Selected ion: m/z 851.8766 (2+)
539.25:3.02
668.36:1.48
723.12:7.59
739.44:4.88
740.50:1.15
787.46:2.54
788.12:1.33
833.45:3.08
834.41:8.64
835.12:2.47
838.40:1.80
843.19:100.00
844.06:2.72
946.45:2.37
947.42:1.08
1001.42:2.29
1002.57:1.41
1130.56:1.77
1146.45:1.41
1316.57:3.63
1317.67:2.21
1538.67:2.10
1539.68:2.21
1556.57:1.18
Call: EEKGEEYVAENYDK 0.99
Modified residues: none; Chemical formula: C73H107N17O30; Share of listed intensity explained: 86%; Bonds covered: 8 of 13; Source protein: Trigger factor (tig, A0A6I0SFE2); Protein positions: 335-348; Protein's organism: Bacteroides thetaiotaomicron; Observed mass: 1701.739 Da; Residues the ladder does not order: G4-E6, N11-K14
Fragment annotation:
539.25:3.02 y4
668.36:1.48 y5
723.12:7.59 y12++
739.44:4.88 y6
740.50:1.15 y6 iso1
787.46:2.54 y13++
788.12:1.33 ?
833.45:3.08 ?
834.41:8.64 ?
835.12:2.47 ?
838.40:1.80 y7
843.19:100.00 precursor-H2O++
844.06:2.72 ?
946.45:2.37 b8-H2O
947.42:1.08 ?
1001.42:2.29 y8
1002.57:1.41 y8 iso1
1130.56:1.77 ?
1146.45:1.41 b10-H2O
1316.57:3.63 y11
1317.67:2.21 y11 iso1
1538.67:2.10 b13-H2O
1539.68:2.21 b13-NH3
1556.57:1.18 ?

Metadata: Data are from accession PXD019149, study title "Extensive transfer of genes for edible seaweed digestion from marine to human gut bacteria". The origin of the sample is Bacteroides thetaiotaomicron. Experimental condition: strain: 3731. Digestion of the proteins employed trypsin. Spectra were acquired on LTQ Orbitrap Classic. Fragment masses are of low resolution, good to about 0.5 m/z.